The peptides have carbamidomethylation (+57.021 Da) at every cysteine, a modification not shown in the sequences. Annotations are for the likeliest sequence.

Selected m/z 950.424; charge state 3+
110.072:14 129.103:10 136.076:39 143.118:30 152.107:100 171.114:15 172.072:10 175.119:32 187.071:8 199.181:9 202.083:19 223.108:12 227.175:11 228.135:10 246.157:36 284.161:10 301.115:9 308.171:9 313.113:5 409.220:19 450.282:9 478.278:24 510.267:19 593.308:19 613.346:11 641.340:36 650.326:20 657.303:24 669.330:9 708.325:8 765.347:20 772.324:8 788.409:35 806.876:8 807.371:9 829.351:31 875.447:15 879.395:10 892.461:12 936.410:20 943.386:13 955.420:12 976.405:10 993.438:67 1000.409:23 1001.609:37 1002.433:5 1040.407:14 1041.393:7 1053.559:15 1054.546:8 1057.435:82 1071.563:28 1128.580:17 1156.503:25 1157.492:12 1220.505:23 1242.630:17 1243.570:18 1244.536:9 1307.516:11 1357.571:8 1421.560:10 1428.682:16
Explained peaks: 175.119 (y1); 246.157 (y2); 409.220 (y3); 510.267 (y4); 657.303 (y5); 772.324 (y6); 829.351 (y7); 943.386 (y8); 1000.409 (y9); 1057.435 (y10); 1220.505 (y11); 1307.516 (y12); 1421.560 (y13); 171.114 (b2); 228.135 (b3); 478.278 (b5); 641.340 (b6); 788.409 (b7); 875.447 (b8); 1071.563 (b9); 1128.580 (b10); 1242.630 (b11); 650.326 (b12++); 1428.682 (b13); 593.308 (y5-CH4SO); 879.395 (y8-CH4SO); 993.438 (y10-CH4SO); 1040.407 (y10-NH3); 1156.503 (y11-CH4SO); 1357.571 (y13-CH4SO); 1053.559 (b9-H2O); 1054.546 (b9-NH3); 806.876 (b15-NH3++); 143.118 (a2); 450.282 (a5); 613.346 (a6); 172.072 (internal GN); 187.071 (internal GE); 202.083 (internal NS); 284.161 (internal SK(cr)); 301.115 (internal NGE); 308.171 (internal GLH); 110.072 (H immonium); 136.076 (Y immonium); 807.371 (b15-NH3++ isotope)
Candidate peptides:
1) AVGLHYFSK(cr)GNGENSYGGNGDM(ox)TYAR, probability 99%
Modified residues: crotonylation on K9 and oxidation on M22
Molecular formula: C123H177N35O42S
Matched intensity: 74%
Neutral mass: 2848.250 Da
Stretches of unproven order: A1-V2, L4-H5

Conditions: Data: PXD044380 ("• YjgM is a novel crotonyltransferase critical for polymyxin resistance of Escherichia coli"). Organism of origin: Escherichia coli. Sample conditions: material: whole-cell protein; genotype: wild type; extract: crotonyl-lysine peptide enrichment. Proteins were subjected to digestion with trypsin. The peptide ions were fragmented by HCD; the mass spectrometer was Q Exactive.